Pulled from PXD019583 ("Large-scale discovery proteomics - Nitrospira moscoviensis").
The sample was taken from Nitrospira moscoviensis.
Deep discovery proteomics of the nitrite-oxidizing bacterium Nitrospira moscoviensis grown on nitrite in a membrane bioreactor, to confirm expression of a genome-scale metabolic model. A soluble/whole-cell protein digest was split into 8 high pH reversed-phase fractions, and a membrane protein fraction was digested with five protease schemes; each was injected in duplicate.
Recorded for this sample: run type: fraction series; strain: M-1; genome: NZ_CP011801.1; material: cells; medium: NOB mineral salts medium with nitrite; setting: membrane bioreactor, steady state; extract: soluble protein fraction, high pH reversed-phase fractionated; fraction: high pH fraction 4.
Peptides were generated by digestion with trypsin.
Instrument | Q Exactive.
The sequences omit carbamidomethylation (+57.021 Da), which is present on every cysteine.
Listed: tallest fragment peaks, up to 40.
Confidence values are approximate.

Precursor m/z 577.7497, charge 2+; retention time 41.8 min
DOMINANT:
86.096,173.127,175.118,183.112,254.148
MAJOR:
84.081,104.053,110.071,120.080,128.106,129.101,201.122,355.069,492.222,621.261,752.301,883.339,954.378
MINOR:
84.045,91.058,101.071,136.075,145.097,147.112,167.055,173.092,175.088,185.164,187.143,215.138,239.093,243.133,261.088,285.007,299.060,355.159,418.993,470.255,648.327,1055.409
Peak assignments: immonium E-H2O at 84.045; immonium M at 104.053; internal TA-CO at 145.097; internal TA at 173.092; a2 at 173.127; y1 at 175.118; b2-H2O at 183.112; b2 at 201.122; b3-H2O at 254.148; internal ME at 261.088; y4 at 492.222; y5 at 621.261; y6 at 752.301; y7 at 883.339; y8 at 954.378
Top hit: VTAMMEAMDR
Est. probability: 99%
Cleavages seen: 6 of 9
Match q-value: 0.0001
Order not shown by the fragments: V1-T2, A7-D9